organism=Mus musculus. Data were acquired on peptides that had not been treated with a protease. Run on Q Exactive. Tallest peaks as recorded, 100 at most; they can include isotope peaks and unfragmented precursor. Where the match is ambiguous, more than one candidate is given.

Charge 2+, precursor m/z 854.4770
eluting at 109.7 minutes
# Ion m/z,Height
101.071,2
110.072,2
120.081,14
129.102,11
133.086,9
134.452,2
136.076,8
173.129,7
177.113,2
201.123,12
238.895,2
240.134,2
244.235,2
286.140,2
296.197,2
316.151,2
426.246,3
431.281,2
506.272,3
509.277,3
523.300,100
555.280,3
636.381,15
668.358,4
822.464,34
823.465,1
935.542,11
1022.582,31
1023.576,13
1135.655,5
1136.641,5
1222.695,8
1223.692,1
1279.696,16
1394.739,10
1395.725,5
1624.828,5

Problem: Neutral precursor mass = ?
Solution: 1706.939 Da = 2 × (m/z − 1.00728).

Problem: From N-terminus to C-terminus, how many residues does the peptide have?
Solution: The peptide has 16 residues.

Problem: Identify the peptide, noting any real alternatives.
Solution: LSLDGSLSLWLPPGPR
Probability: 99%
Close rivals: n/a

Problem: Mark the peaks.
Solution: {"173.129": "a(2)", "201.123": "b(2)", "286.140": "int. LDG", "296.197": "b(3)-H2O", "316.151": "int. SLD", "426.246": "y(4)", "506.272": "y(5)-NH3", "523.300": "y(5)", "555.280": "b(6)-H2O", "636.381": "y(6)", "668.358": "b(7)-H2O", "822.464": "y(7)", "823.465": "y(7) isotope", "935.542": "y(8)", "1022.582": "y(9)", "1135.655": "y(10)", "1222.695": "y(11)", "1223.692": "y(11) isotope", "1279.696": "y(12)", "1394.739": "y(13)"}

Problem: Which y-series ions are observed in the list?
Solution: y4, y5, y6, y7, y8, y9, y10, y11, y12 and y13.

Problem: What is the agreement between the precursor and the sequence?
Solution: By calculation the m/z is 854.4751, which means an error of +2.3 ppm.

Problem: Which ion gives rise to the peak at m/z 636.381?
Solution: m/z 636.381 is due to y(6), that is, the last 6 residues (LPPGPR), charge 1+.

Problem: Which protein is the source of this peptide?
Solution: Secretin (Sct, Q08535), residues 102 to 117.